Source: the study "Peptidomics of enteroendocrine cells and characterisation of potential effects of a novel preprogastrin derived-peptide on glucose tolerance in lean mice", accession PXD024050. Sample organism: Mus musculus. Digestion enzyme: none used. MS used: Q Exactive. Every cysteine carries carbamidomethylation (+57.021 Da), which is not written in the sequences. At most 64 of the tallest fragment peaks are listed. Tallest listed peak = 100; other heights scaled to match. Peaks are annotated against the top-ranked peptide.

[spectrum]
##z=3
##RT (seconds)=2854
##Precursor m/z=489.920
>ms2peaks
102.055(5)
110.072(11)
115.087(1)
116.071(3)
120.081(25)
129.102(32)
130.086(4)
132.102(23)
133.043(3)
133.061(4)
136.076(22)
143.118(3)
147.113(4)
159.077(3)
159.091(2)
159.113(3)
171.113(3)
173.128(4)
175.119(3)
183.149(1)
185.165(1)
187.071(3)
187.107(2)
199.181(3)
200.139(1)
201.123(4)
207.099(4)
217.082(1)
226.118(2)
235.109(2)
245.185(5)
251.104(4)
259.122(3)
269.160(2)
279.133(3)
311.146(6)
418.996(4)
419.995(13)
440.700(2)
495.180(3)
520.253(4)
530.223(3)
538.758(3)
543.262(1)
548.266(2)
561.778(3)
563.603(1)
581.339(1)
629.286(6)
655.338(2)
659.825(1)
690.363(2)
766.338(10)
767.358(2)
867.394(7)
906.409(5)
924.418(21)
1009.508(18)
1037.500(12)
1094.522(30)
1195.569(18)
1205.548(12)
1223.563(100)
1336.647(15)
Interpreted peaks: y1 +L (132.102) | y2 +L (245.185) | b4 (530.223) | b5 +V (629.286) | b7 +HT (867.394) | b8 +G (924.418) | b9 +L (1037.500) | b10 +G (1094.522) | b11 +E (1223.563) | b12 +L (1336.647) | b8-H2O (906.409) | b10-H2O 2+ (538.758) | b11-H2O (1205.548) | b12-H2O 2+ (659.825) | a9 (1009.508) | a11 (1195.569) | internal GL-CO (143.118) | internal TG (159.077) | internal GL (171.113) | internal GE (187.071) | Imm-E (102.055) | Imm-H (110.072)
Match: RDEEVHTGLGELL
Assignment confidence: very strong
Competing matches: none in contention
Modified residues: none; Molecular formula: C62H102N18O23; Calculated monoisotopic mass: 1466.7365 Da; Intensity explained: 61%; Neutral mass: 1466.738 Da; Residues whose order the peaks leave open: R1-E4, H6-T7